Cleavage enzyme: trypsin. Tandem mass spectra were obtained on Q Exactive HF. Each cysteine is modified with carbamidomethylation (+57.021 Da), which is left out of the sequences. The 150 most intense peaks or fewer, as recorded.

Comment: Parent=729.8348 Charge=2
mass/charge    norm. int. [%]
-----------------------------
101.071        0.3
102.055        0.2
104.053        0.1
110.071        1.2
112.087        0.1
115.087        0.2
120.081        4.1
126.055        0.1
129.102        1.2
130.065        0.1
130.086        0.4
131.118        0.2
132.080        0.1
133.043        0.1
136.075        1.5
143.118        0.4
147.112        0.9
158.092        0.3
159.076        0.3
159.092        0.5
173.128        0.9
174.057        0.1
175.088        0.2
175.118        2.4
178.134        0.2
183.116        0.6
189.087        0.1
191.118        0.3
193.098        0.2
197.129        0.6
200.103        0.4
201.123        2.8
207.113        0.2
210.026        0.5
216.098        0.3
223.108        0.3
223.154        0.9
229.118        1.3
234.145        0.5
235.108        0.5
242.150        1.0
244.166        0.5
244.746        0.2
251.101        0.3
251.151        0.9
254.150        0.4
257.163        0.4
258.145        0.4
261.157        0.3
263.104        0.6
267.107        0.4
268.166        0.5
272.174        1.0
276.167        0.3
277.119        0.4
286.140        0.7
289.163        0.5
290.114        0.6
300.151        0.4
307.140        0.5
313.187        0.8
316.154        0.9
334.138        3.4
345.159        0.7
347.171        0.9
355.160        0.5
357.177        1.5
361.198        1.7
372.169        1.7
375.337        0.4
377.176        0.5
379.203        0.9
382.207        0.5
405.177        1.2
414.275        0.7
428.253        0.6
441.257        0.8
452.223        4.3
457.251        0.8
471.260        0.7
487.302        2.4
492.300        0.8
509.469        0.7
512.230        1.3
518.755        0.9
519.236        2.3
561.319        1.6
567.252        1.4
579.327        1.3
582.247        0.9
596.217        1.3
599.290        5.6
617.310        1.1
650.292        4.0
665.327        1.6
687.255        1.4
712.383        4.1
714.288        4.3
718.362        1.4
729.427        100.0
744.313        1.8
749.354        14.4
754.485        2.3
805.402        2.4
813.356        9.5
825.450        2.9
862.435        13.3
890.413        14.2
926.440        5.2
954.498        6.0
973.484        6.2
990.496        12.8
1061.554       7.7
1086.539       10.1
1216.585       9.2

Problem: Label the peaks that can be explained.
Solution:
175.118	y1
289.163	y2
452.223	y3
567.252	y4
714.288	y5
813.356	y6
926.440	y7
334.138	b3
405.177	b4
158.092	y1-NH3
650.292	y5-CH4SO
749.354	y6-CH4SO
990.496	y8-CH4SO
519.236	y8-NH3++
159.076	a2
101.071	immonium Q
104.053	immonium M
112.087	immonium R-NH3
120.081	immonium F
136.075	immonium Y

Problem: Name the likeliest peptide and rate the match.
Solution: ADFAQLVM[+15.9949]DYNR
Conf.: near certain
Lower-ranked matches: -